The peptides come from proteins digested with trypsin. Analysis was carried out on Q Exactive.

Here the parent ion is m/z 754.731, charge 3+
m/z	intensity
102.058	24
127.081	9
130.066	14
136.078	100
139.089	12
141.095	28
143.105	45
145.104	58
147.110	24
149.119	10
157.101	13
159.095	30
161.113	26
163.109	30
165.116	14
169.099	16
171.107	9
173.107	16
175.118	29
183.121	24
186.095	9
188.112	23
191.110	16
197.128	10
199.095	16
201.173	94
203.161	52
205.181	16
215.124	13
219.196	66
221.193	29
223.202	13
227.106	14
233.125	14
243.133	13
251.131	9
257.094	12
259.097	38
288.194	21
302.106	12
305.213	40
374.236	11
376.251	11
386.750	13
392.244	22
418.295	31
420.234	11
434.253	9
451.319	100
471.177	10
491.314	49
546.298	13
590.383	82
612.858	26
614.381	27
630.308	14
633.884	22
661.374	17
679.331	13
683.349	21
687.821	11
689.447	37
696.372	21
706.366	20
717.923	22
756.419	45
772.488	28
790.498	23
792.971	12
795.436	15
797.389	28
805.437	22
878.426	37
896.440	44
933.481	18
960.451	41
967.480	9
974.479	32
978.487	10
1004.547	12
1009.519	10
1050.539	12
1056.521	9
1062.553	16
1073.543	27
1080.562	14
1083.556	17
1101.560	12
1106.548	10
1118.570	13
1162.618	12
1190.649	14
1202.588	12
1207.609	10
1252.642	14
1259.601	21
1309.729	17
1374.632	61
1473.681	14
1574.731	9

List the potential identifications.
[iTRAQ8plex]-SVVVTVNGEIYNHEELR (fairly high)

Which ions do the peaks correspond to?
175.118: y(1)
546.298: y(4)
683.349: y(5)
797.389: y(6)
960.451: y(7)
1073.543: y(8)
1202.588: y(9)
1259.601: y(10)
630.308: y(10)^2+
392.244: b(1)
491.314: b(2)
590.383: b(3)
689.447: b(4)
790.498: b(5)
1056.521: y(8)-NH3
772.488: b(5)-H2O
136.078: imm(Y)
305.213: tag ion

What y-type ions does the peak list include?
y1, y4, y5, y6, y7, y8, y9 and y10.